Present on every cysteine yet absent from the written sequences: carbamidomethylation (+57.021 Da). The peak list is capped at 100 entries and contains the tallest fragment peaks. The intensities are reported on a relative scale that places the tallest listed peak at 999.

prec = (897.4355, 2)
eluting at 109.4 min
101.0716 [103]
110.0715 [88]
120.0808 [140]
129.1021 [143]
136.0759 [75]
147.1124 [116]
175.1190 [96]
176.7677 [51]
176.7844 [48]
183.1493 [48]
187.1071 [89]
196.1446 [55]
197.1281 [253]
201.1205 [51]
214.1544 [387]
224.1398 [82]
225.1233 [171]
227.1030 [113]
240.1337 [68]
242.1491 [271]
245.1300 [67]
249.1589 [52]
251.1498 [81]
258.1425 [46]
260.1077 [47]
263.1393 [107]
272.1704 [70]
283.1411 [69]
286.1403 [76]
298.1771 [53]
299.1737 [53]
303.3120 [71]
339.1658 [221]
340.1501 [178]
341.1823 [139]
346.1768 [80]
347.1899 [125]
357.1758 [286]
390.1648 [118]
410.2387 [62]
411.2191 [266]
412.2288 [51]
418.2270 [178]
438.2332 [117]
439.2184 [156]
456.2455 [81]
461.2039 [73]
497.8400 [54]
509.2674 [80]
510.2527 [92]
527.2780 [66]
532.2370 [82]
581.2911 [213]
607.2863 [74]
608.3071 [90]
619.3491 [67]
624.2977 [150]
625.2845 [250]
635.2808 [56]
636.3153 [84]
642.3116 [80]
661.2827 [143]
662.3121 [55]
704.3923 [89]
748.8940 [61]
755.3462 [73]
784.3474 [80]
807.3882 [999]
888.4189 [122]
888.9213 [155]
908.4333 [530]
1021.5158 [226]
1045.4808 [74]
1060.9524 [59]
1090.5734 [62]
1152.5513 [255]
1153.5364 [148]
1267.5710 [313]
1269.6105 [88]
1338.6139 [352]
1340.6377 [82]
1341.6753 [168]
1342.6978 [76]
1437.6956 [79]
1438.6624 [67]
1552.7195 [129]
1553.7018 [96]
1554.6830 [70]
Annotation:
147.1124 → y1 +K
347.1899 → y3 +AE
418.2270 → y4 +A
581.2911 → y5 +Y
807.3882 → y7 +PE
908.4333 → y8 +T
1021.5158 → y9 +L
1152.5513 → y10 +M
1267.5710 → y11 +D
1338.6139 → y12 +A
1437.6956 → y13 +V
1552.7195 → y14 +D
242.1491 → b2 +QL
357.1758 → b3 +D
456.2455 → b4 +V
527.2780 → b5 +A
642.3116 → b6 +D
129.1021 → y1-H2O
258.1425 → y2-H2O
224.1398 → b2-H2O
225.1233 → b2-NH3
339.1658 → b3-H2O
340.1501 → b3-NH3
438.2332 → b4-H2O
439.2184 → b4-NH3
509.2674 → b5-H2O
510.2527 → b5-NH3
624.2977 → b6-H2O
625.2845 → b6-NH3
755.3462 → b7-H2O
101.0716 → a1
214.1544 → a2
888.4189 → precursor-H2O^2+
888.9213 → precursor-NH3^2+
227.1030 → PE internal
245.1300 → ML internal
286.1403 → DVA internal
346.1768 → MLT internal
390.1648 → PEY internal
461.2039 → DMLT internal
532.2370 → PEYAA internal
661.2827 → PEYAAE internal
136.0759 → Y immonium
Suggested sequence: QLDVADMLTPEYAAEK [0.99]
Calculated mass: 1792.8553 Da; Precursor mass error: +0.6 ppm; Intensity explained: 67%; Cleavages seen: 12 of 15; Precursor neutral mass: 1792.856 Da; Peptide ends: one end was not made by the enzyme

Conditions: Protease used: trypsin. The data were collected using HCD fragmentation.